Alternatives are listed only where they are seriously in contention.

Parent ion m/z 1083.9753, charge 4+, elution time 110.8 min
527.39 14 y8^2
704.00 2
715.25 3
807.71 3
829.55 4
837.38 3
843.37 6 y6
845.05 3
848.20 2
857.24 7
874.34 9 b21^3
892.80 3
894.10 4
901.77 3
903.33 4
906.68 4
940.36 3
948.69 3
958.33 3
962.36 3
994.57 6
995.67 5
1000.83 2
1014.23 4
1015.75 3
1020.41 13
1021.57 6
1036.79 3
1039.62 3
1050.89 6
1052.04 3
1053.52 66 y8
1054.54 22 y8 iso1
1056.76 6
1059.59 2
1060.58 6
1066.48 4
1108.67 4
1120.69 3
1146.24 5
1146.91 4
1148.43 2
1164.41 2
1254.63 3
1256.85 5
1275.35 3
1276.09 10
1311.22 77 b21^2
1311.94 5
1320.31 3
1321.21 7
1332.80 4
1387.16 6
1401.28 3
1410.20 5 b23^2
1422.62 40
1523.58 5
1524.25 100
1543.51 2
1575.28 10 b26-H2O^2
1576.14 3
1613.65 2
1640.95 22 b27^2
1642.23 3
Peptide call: [TMT6plex]-HTEDREEGM[Oxidation]DVEEGEMGDEEAPTTC[Carbamidomethyl]SIPIDYNLYR [55%] or [TMT6plex]-HTEDREEGMDVEEGEM[Oxidation]GDEEAPTTC[Carbamidomethyl]SIPIDYNLYR [45%]

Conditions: The origin of the sample is Homo sapiens. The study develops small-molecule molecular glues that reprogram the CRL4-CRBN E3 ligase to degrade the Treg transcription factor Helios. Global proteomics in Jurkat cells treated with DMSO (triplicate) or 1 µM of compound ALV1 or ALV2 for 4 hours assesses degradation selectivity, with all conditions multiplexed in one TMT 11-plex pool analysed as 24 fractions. The sample: run type: fraction series; strain: Jurkat; material: cells; health: T-cell acute lymphoblastic leukemia cell line; time: 4 hours; tmt channels: vehicle (DMSO) x3, ALV1 1 µM, ALV2 1 µM; fraction: 2. The proteins had been digested by trypsin. Note that the data were acquired on Orbitrap Fusion Lumos with CID fragmentation. MS2 resolution: low (0.5 m/z tolerance).